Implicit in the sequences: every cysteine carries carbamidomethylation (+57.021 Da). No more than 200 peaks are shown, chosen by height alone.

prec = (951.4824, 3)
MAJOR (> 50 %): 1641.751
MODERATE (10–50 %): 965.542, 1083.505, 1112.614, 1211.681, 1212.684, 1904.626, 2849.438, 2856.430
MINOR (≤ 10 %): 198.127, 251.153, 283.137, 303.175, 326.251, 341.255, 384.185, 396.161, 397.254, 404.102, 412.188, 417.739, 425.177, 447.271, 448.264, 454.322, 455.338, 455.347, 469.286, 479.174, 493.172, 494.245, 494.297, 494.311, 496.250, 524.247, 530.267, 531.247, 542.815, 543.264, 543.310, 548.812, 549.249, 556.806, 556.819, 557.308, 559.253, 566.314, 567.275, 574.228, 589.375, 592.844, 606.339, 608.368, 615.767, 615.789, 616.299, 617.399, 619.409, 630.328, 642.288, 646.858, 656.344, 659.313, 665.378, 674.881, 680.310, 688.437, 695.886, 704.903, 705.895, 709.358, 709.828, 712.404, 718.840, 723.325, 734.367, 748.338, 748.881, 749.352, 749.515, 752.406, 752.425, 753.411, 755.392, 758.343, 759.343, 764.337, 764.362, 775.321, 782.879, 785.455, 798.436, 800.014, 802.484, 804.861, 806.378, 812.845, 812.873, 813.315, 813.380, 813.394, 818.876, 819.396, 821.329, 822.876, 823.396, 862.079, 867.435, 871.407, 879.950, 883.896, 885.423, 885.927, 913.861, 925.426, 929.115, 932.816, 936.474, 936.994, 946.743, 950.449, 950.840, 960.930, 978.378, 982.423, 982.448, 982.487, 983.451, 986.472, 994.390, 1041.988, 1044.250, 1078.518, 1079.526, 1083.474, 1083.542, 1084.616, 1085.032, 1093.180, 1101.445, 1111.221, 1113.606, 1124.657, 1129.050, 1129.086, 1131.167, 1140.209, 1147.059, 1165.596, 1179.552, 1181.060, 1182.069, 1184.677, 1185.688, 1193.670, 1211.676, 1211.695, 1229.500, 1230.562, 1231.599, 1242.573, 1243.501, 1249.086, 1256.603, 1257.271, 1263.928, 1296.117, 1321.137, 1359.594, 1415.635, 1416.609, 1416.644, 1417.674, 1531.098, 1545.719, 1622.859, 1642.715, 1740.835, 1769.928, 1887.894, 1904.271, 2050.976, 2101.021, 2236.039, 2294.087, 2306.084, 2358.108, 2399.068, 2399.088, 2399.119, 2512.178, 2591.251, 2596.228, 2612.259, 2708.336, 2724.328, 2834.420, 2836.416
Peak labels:
- y3, 397.254
- y4, 494.311
- y6, 665.378
- y7, 752.406
- y8, 867.435
- y9, 982.448
- y10, 1083.505
- y11, 1230.562
- y11++, 615.789
- y12, 1359.594
- y12++, 680.310
- y13, 1416.644
- y15, 1641.751
- y16, 1740.835
- y17, 1887.894
- y18, 2050.976
- y20, 2236.039
- y21, 2399.088
- y22, 2512.178
- y22++, 1256.603
- y24, 2724.328
- b3, 341.255
- b5, 617.399
- b6, 688.437
- b7, 802.484
- b8, 965.542
- b9, 1112.614
- b9++, 556.806
- b10, 1211.681
- b10++, 606.339
- b14, 1622.859
- b15, 1769.928
- b18, 2101.021
- y14-NH3++, 764.337
- y15-NH3++, 812.873
- b7-NH3, 785.455
- b10-H2O, 1193.670
- a9, 1084.616
- internal-FTDD, 479.174
- internal-NYFV, 524.247
- internal-PQGQ(+0.98)F, 559.253
- y7 isotope, 753.411
- y15-NH3++ isotope, 813.380
- y9 isotope, 983.451
- b10 isotope, 1212.684
Shortlist:
1) KLVIYANYFVPQGQ(+0.98)FTDDSGNPHIK 0.85
2) KLVIYANYFVPQ(+0.98)GQFTDDSGNPHIK 0.10
Positional isomers that this scan does not fully resolve.
Mass error: +2.5 ppm | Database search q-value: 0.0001 | Organism: Chryseobacterium nematophagum | Precursor neutral mass: 2851.425 Da | Order taken from the database: L2-V3, P11-Q12, G20-N21, H23-K25

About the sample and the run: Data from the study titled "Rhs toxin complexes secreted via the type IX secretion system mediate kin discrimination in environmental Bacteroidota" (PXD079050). This one is from Chryseobacterium nematophagum. Sample conditions: material: culture supernatant (secreted proteins); genotype: wild type; time: overnight culture; extract: TCA precipitation. Digestion: trypsin. Instrument | timsTOF HT.